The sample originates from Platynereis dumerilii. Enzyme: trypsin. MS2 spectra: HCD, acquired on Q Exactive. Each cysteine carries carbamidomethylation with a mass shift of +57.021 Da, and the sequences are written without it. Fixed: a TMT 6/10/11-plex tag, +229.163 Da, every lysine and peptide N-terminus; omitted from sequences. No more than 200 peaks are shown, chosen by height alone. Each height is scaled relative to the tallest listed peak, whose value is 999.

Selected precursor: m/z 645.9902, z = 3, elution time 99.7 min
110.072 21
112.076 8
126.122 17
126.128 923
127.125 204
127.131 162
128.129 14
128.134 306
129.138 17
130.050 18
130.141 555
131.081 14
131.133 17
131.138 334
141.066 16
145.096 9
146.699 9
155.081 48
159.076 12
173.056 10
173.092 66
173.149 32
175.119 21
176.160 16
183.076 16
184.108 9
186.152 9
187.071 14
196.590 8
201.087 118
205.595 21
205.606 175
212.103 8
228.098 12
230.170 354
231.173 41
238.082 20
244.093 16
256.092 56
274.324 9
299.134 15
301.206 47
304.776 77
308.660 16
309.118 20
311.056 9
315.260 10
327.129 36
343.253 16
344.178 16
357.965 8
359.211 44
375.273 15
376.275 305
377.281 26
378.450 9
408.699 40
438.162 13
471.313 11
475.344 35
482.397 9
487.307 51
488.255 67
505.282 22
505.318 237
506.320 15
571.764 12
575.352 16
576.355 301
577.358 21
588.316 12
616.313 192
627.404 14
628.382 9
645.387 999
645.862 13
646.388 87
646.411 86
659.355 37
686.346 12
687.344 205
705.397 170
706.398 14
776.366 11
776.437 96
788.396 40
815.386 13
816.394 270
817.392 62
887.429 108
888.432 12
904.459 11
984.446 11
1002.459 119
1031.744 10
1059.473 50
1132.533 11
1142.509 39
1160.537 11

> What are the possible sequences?
1) EEQAEADGTAEAEK, confident

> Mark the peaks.
126.13 → reporter
130.14 → reporter
230.17 → cleaved tag
131.14 → reporter
128.13 → reporter
376.28 → y1
576.36 → y3
816.39 → b5
505.32 → y2
687.34 → b4
127.13 → reporter
616.31 → b3
705.40 → y4
127.13 → reporter
1002.46 → b7
201.09 → internal AE
887.43 → b6
776.44 → y5
488.26 → b2
173.09 → internal TA
817.39 → b5 isotope
487.31 → y2-H2O
1059.47 → b8
155.08 → internal TA-H2O
359.21 → b1
231.17 → cleaved tag isotope
788.40 → a5
1142.51 → b9-H2O
659.36 → a4
377.28 → y1 isotope
577.36 → y3 isotope
131.13 → reporter
129.14 → reporter
126.12 → reporter
244.09 → internal ADG
183.08 → internal AE-H2O
141.07 → internal GT-H2O
506.32 → y2 isotope
706.40 → y4 isotope
128.13 → reporter
131.08 → internal GT-CO
187.07 → internal AD
588.32 → a3
159.08 → internal GT
888.43 → b6 isotope
984.45 → b7-H2O
173.06 → internal DG
145.10 → internal TA-CO